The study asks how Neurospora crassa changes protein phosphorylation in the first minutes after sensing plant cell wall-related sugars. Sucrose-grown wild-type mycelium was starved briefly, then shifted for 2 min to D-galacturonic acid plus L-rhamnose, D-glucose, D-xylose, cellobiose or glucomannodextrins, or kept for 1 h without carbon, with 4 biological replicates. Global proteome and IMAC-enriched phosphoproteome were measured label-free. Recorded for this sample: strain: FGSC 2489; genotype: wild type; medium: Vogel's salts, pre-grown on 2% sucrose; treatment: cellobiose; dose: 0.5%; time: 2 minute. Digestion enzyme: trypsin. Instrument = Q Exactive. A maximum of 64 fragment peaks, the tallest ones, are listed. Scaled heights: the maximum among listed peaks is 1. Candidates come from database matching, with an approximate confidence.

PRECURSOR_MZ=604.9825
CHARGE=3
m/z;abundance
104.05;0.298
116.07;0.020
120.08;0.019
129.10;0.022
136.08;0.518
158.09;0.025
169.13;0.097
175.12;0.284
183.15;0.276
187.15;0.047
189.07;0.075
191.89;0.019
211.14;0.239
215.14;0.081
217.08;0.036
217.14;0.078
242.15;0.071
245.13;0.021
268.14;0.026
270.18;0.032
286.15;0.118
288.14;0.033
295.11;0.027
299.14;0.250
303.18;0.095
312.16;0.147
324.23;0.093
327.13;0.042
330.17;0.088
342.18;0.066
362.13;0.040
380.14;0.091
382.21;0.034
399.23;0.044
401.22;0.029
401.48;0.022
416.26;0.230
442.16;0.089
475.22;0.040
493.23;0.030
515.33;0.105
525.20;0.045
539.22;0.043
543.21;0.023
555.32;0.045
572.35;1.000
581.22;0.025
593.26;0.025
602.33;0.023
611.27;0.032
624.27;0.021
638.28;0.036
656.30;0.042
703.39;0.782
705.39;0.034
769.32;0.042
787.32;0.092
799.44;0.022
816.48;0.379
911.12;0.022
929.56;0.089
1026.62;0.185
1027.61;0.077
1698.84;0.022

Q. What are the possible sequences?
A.
1. YYDTLMPLLMGVLQR (0.99)

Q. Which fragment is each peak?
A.
104.05: immonium M
136.08: immonium Y
158.09: y1-NH3
175.12: y1
183.15: int(PL-CO)
187.15: int(TL-CO)
189.07: int(MG)
211.14: int(PL)
215.14: int(TL)
217.08: int(DT)
217.14: int(LM-CO)
242.15: int(LQ)
245.13: int(LM)
270.18: int(GVL)
286.15: y2-NH3
288.14: int(MGV)
299.14: a2
303.18: y2
312.16: int(DTL-H2O)
324.23: int(PLL)
327.13: b2
330.17: int(DTL)
342.18: int(LMP)
362.13: int(YDT-H2O)
380.14: int(YDT)
399.23: y3-NH3
401.22: int(LMGV)
416.26: y3
442.16: b3
493.23: int(YDTL)
515.33: y4
525.20: b4-H2O
543.21: b4
555.32: y5-NH3
572.35: y5
638.28: b5-H2O
656.30: b5
703.39: y6
769.32: b6-H2O
787.32: b6
799.44: y7-NH3
816.48: y7
929.56: y8
1026.62: y9

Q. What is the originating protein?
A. Importin subunit beta-3 (NCU02357, Q7S4W9), residues 534 to 548.